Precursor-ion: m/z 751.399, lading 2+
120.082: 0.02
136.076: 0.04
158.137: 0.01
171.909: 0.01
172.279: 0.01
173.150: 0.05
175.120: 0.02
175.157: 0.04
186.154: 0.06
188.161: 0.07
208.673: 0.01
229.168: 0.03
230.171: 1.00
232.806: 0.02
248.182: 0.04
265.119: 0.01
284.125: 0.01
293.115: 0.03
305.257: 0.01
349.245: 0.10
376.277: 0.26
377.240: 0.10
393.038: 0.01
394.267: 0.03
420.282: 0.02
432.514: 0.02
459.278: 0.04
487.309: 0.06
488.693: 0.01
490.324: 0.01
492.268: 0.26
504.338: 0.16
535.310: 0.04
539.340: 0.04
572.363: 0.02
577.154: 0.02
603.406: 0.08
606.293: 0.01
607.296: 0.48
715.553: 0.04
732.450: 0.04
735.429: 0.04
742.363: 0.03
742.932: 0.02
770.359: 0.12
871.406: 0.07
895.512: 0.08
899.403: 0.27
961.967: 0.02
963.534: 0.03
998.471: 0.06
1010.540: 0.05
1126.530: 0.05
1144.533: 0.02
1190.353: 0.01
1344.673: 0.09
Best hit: (tmt)-FDDYEVGAK(tmt) (prob. 40%); (tmt)-FDDYVEGAK(tmt) (prob. 35%); none of these (prob. 25%)
What each peak is for the first candidate: 376.277: y1 | 504.338: y3 | 603.406: y4 | 732.450: y5 | 895.512: y6 | 1010.540: y7 | 377.240: b1 | 492.268: b2 | 607.296: b3 | 770.359: b4 | 899.403: b5 | 998.471: b6 | 1126.530: b8 | 487.309: y3-NH3 | 349.245: a1 | 742.363: a4 | 871.406: a5 | 265.119: int. YE-CO | 293.115: int. YE | 120.082: immonium F | 136.076: immonium Y | 230.171: intact tag

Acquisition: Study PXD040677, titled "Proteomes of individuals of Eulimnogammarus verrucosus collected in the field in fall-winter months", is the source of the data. Whole animals ground in liquid nitrogen, SDS lysis, SP3 reduction, alkylation, trypsin digestion and TMT 10-plex labelling; nano-UPLC C18 reversed-phase 150 min gradient, Q Exactive HF, HCD; MaxQuant processing. Enzymatic digestion was performed using trypsin. MS instrument: Q Exactive HF. Peaks come from MaxQuant's processed lists, in which most multiply charged fragments are given as 1+.